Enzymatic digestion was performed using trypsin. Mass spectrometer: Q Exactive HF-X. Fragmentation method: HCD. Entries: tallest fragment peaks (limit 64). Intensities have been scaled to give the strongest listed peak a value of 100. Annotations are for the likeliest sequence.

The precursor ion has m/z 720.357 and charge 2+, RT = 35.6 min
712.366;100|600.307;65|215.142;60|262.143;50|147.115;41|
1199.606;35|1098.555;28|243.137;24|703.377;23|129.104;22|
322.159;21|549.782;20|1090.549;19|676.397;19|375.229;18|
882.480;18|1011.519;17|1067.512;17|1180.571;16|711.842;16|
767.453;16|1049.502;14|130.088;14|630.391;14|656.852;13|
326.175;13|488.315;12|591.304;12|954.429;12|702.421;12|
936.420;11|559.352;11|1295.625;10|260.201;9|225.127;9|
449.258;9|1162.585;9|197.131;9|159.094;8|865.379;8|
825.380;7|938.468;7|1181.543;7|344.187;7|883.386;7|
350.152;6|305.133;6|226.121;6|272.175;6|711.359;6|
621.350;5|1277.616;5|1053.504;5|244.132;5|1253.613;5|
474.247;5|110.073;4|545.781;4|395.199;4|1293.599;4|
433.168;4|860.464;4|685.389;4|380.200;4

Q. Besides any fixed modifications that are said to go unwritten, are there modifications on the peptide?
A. None to report.

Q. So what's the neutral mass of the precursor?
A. 1438.699 Da, the result of (m/z minus 1.00728) times 2.

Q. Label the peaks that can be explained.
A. 129.10 y1-H2O | 130.09 y1-NH3 | 147.12 y1 | 159.09 immonium W | 260.20 y2 | 322.16 a2 | 350.15 b2 | 545.78 y9²⁺ | 711.36 p-H2O²⁺ | 711.84 p-NH3²⁺ | 860.46 y7 | 1090.55 y9 | 1253.61 y10 | 1293.60 b10

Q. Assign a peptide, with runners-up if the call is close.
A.
* WYTEADREEIK, 0.98

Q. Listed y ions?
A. y1, y2, y7, y9 and y10.

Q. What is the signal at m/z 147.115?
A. Identity of m/z 147.115: y1 - the last residue (K), charge 1+.